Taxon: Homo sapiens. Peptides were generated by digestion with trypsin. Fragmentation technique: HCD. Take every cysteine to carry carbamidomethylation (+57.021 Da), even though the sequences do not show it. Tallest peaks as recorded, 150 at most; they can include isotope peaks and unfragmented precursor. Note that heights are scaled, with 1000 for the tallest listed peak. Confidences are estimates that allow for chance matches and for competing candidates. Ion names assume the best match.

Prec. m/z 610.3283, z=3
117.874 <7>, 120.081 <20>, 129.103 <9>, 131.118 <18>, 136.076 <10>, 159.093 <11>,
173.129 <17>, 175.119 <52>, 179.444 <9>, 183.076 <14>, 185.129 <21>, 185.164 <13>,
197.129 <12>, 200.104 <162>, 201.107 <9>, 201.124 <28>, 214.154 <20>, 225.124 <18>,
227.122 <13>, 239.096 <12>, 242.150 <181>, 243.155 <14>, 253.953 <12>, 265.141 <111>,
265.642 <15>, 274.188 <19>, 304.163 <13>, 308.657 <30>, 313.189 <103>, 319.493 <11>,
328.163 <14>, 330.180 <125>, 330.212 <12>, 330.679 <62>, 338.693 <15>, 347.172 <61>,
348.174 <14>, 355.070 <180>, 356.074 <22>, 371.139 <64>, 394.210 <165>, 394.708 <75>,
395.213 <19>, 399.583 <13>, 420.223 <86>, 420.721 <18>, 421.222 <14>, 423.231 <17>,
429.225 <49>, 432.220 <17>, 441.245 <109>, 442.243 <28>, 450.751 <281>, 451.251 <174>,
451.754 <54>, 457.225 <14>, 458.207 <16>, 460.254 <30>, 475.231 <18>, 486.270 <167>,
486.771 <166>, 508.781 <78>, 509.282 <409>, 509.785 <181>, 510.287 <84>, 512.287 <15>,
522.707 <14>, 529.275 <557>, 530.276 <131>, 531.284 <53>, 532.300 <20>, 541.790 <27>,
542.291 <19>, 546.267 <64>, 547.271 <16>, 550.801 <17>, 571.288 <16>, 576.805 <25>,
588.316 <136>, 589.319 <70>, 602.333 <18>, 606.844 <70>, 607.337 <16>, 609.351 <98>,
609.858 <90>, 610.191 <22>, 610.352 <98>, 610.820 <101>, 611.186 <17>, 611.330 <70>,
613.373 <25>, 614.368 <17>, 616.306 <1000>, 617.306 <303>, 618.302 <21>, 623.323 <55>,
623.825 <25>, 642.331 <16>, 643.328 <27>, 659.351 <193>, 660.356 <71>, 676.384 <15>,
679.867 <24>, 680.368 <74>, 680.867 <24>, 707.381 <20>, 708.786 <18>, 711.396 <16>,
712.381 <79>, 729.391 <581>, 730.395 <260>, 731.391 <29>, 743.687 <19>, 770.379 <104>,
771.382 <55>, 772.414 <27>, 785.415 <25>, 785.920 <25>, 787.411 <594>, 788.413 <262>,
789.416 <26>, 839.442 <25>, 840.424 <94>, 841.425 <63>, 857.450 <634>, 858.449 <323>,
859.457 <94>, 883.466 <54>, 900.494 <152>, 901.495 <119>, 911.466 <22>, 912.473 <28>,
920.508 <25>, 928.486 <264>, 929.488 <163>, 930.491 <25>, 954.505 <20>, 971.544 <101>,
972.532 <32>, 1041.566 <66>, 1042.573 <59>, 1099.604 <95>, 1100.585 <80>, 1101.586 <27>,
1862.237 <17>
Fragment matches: 175.119 y1+, 304.163 y2+, 432.220 y3+, 529.275 y4+, 265.141 y4++, 616.306 y5+, 308.657 y5++, 729.391 y6+, 857.450 y7+, 429.225 y7++, 928.486 y8+, 1041.566 y9+, 242.150 b2+, 313.189 b3+, 441.245 b4+, 588.316 b5+, 659.351 b6+, 787.411 b7+, 900.494 b8+, 971.544 b9+, 1099.604 b10+, 839.442 y7-H2O+, 840.424 y7-NH3+, 420.223 y7-H2O++, 911.466 y8-NH3+, 512.287 y9-H2O++, 576.805 y10-NH3++, 785.415 y14-NH3++, 225.124 b2-NH3+, 423.231 b4-H2O+, 571.288 b5-NH3+, 642.331 b6-NH3+, 770.379 b7-NH3+, 883.466 b8-NH3+, 954.505 b9-NH3+, 214.154 a2+, 173.129 internal LS-CO, 185.129 internal LA, 200.104 internal QA, 201.124 internal LS, 328.163 internal QAQ, 347.172 internal AQF, 460.254 internal FAQL, 475.231 internal QAQF, 120.081 imm. F, 201.107 internal QA M+1, 243.155 b2+ M+1, 265.642 y4++ M+1, 348.174 internal AQF M+1, 530.276 y4+ M+1, 531.284 y4+ M+2, 589.319 b5+ M+1, 617.306 y5+ M+1, 660.356 b6+ M+1, 730.395 y6+ M+1, 731.391 y6+ M+2, 771.382 b7-NH3+ M+1, 785.920 y14-NH3++ M+1, 788.413 b7+ M+1, 789.416 b7+ M+2, 841.425 y7-NH3+ M+1, 858.449 y7+ M+1, 859.457 y7+ M+2, 901.495 b8+ M+1, 912.473 y8-NH3+ M+1, 929.488 y8+ M+1, 930.491 y8+ M+2, 1042.573 y9+ M+1
Leading candidate: IQAQFAQLAQLSPQER isolated at M+1
Estimated confidence: 0.90
PTMs: none
Elemental formula: C80H130N24O25
Protein match: Signal transducer and activator of transcription 5A (STAT5A, P42229)
Residues: 182-197
Species: Homo sapiens
Precursor neutral mass: 1827.963 Da (M+1 peak)
Order not fixed by the main ion series: I1-Q2